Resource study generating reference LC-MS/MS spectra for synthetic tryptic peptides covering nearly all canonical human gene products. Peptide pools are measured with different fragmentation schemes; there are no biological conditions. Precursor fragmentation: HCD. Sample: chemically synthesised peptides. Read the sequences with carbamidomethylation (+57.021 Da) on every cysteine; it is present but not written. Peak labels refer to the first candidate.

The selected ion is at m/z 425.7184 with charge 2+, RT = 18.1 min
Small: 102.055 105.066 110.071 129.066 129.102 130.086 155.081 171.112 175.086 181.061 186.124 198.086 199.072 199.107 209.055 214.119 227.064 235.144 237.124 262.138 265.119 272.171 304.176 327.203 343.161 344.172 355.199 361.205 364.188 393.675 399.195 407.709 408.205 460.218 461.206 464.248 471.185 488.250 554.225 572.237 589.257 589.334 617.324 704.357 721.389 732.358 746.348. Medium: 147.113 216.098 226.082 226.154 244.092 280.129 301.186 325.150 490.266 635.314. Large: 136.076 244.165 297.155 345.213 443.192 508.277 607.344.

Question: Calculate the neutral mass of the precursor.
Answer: Evaluating 2 × (m/z − 1.00728) gives 849.422 Da.

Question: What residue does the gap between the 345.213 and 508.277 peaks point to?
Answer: gap=163.064; residue=tyrosine (Y); residue mass=163.063

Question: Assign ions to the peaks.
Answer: y1 at 147.113 | y2 at 244.165 | y3 at 345.213 | y4 at 508.277 | y5 at 607.344 | y5^2 at 304.176 | y6 at 721.389 | b2 at 244.092 | b3 at 343.161 | y1-18 at 129.102 | y1-17 at 130.086 | y2-18 at 226.154 | y3-18 at 327.203 | y4-18 at 490.266 | y5-18 at 589.334 | y6-17 at 704.357 | b2-18 at 226.082 | b2-17 at 227.064 | b3-18 at 325.150 | b5-18 at 589.257 | a1 at 102.055 | a2 at 216.098 | internal-TP-28 at 171.112 | internal-NV-28 at 186.124 | internal-TP at 199.107 | internal-NV at 214.119 | internal-YT-28 at 237.124 | internal-YT at 265.119 | internal-VYT at 364.188 | immonium Y at 136.076

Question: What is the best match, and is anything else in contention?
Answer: ENVYTPK
How sure: 99%

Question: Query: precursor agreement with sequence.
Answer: The error is -1.2 ppm, given a calculated m/z of 425.7189.

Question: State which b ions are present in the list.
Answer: b2 and b3.

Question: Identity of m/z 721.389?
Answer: m/z 721.389 corresponds to y6, i.e. the last 6 residues (NVYTPK), charge 1+.

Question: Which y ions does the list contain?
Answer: y1, y2, y3, y4, y5 and y6.